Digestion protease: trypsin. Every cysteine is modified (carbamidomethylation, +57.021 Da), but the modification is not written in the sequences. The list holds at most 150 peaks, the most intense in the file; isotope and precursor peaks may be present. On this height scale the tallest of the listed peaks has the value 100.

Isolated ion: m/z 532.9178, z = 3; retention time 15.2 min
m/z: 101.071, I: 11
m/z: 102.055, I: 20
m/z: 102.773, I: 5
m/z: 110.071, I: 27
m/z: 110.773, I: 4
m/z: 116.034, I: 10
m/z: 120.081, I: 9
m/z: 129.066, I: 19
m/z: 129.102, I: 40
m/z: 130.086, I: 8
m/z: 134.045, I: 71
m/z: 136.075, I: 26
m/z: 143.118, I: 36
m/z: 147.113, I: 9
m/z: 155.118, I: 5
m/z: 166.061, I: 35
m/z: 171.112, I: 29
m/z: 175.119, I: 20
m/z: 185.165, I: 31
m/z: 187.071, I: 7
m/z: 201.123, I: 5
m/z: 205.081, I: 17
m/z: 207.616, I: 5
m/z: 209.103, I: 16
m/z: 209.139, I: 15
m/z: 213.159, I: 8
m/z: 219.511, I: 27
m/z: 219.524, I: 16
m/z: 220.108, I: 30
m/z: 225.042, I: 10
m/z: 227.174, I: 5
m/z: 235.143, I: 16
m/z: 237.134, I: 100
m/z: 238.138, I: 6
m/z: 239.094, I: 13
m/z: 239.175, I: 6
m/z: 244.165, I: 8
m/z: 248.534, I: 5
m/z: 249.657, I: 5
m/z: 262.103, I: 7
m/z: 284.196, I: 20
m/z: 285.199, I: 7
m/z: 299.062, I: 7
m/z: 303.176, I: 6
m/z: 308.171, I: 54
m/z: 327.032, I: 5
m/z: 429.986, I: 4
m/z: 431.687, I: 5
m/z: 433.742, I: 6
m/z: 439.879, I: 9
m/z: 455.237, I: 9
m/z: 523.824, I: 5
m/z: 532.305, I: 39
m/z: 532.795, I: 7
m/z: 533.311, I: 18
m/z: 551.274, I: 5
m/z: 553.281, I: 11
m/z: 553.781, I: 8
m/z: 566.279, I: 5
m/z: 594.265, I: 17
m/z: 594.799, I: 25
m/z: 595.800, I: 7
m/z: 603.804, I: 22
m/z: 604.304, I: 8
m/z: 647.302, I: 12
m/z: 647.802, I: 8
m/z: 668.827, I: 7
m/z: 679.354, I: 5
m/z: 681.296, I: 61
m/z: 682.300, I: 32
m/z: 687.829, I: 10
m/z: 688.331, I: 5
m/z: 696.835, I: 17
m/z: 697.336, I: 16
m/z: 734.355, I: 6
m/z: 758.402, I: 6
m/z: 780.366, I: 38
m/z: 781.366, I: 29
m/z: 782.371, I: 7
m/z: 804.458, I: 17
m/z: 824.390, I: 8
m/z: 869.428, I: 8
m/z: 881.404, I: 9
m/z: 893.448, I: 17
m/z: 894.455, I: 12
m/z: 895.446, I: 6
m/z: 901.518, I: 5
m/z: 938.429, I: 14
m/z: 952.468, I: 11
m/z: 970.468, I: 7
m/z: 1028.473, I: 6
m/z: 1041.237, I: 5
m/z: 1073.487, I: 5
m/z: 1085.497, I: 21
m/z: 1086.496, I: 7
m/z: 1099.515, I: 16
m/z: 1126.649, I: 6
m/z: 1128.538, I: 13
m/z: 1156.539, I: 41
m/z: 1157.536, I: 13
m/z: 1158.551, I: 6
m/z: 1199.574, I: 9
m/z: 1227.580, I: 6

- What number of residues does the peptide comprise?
  Residues: 16.

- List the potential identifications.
  VHAFGGPREPGTEGAD
Est. probability: 0.99
Alternatives: none close

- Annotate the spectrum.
  102.055 immonium E, 110.071 immonium H, 116.034 y(1)-H2O, 120.081 immonium F, 134.045 y(1), 187.071 y(2)-H2O, 205.081 y(2), 209.139 a(2), 237.134 b(2), 238.138 b(2) isotope, 262.103 y(3), 308.171 b(3), 455.237 b(4), 551.274 b(6)-H2O, 553.281 b(11) 2+, 553.781 b(11) 2+ isotope, 594.799 b(12)-H2O 2+, 603.804 b(12) 2+, 604.304 b(12) 2+ isotope, 687.829 b(14)-H2O 2+, 688.331 b(14)-H2O 2+ isotope, 696.835 b(14) 2+, 697.336 b(14) 2+ isotope

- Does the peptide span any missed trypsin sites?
  Yes: after R8 (1 in all).

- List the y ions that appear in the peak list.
  y1, y2 and y3.